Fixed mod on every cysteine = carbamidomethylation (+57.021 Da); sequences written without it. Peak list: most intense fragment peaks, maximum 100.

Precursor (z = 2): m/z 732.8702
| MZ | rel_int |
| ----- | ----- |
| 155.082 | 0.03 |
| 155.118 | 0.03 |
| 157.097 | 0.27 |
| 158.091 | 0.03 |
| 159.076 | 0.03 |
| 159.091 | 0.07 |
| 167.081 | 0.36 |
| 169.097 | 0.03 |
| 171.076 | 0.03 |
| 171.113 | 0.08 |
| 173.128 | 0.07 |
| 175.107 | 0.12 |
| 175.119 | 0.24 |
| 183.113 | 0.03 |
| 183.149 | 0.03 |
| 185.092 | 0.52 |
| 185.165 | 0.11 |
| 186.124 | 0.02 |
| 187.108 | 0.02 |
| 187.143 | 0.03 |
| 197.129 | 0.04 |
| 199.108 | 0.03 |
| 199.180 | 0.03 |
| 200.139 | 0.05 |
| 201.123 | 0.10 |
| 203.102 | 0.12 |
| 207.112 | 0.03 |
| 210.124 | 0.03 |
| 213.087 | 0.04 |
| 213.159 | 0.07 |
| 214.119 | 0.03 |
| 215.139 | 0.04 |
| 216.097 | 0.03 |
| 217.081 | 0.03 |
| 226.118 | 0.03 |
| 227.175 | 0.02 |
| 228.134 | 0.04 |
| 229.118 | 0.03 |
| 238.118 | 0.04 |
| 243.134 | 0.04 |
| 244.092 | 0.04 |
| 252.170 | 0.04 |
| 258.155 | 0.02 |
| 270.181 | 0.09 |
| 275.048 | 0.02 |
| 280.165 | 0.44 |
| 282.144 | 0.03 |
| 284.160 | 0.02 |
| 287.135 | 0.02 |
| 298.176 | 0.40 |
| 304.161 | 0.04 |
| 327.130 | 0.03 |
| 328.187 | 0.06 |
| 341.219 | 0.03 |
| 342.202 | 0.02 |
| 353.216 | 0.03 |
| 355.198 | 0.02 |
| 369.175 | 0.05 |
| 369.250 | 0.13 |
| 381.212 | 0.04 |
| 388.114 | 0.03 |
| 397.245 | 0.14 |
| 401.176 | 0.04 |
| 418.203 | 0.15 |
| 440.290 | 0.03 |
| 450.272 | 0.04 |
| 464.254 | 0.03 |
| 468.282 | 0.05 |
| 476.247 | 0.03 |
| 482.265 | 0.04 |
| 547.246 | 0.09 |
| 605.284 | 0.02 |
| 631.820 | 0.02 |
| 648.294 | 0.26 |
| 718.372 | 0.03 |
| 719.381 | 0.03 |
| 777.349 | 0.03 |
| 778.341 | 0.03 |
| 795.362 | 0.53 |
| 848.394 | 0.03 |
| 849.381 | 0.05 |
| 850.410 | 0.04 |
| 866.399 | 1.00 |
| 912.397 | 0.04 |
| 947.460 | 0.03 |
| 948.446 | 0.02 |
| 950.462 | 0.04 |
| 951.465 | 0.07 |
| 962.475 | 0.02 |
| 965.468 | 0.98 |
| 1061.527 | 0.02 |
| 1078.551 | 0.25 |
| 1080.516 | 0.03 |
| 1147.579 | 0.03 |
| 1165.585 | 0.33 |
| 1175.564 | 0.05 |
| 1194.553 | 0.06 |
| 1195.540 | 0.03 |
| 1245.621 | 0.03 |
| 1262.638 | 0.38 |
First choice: TTPSIVAFTENER (confidence 99%)
Elemental formula: C63H101N17O23
Calculated monoisotopic mass: 1463.7256 Da
Cleavages seen: 11 of 12
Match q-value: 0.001
Measured neutral mass: 1463.726 Da
Residues the ladder does not order: none
Peak labels:
866.40 → y7
965.47 → y8
795.36 → y6
185.09 → b2-H2O
280.17 → internal-PSI-H2O
298.18 → internal-PSI
1262.64 → y11
1165.59 → y10
648.29 → y5
1078.55 → y9
175.12 → y1
418.20 → y3
397.25 → internal-PSIV
175.11 → a2
203.10 → b2
185.17 → internal-IV-CO
201.12 → internal-SI
547.25 → y4
171.11 → internal-VA
213.16 → internal-IV
173.13 → internal-SI-CO
369.18 → b4-H2O
468.28 → internal-PSIVA
401.18 → y3-NH3
244.09 → internal-EN
304.16 → y2
482.27 → b5-H2O
947.46 → y8-H2O
183.11 → internal-SI-H2O
848.39 → y7-H2O
158.09 → y1-NH3
216.10 → internal-EN-CO
1147.58 → y10-H2O
777.35 → y6-H2O
199.11 → internal-TP
282.14 → b3-H2O
778.34 → y6-NH3
631.82 → y11²⁺
1061.53 → y9-NH3
287.14 → y2-NH3
948.45 → y8-NH3

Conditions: Sample conditions: organism: marine metagenome; setting: surface seawater, about 6 m depth, South Pacific Ocean. Protein cleavage by trypsin. Measured on Q Exactive HF (HCD).